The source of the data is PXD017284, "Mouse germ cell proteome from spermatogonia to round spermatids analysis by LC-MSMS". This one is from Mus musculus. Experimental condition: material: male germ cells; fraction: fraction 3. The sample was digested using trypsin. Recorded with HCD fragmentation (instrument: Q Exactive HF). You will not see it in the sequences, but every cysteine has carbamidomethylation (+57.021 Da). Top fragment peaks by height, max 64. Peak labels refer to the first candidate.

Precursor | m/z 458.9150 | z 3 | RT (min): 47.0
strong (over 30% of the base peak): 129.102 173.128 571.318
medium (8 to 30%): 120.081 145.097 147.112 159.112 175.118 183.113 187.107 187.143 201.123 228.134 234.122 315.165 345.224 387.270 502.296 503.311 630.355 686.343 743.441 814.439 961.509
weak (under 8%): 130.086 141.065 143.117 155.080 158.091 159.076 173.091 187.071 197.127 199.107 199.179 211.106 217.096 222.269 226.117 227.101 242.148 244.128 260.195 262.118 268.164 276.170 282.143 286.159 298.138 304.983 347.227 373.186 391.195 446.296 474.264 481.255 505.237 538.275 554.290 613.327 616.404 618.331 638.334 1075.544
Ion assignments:
120.081,Imm-F
158.091,y1-NH3
159.112,a2
173.128,SL-CO internal
175.118,y1
183.113,SL-H2O internal
187.107,b2
199.107,PE-CO internal
201.123,SL internal
227.101,PE internal
228.134,LN internal
234.122,NF-CO internal
244.128,KD internal
262.118,NF internal
276.170,FK internal
286.159,y5^2
298.138,PEA internal
315.165,SLN internal
345.224,y3
391.195,FKD internal
474.264,y4
481.255,y8^2
505.237,NFKD internal
538.275,y9^2
554.290,y5-NH3
571.318,y5
638.334,y11^2
686.343,y6
814.439,y7
961.509,y8
1075.544,y9
Assignment: VSLNFKDPEAVR
Confidence in the match: 0.99
Chemical formula: C61H99N17O19
Calculated mass: 1373.7303 Da
Mass error: -5.2 ppm
Bonds covered: 10 of 11
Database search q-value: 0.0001
Precursor neutral mass: 1373.723 Da
Residues the ladder does not order: A10-V11
Further peaks fit a co-eluting peptide: ATIQDVLR (2+), giving b2 173.091, y3 387.270, y4 502.296, y5 630.355, y6 743.441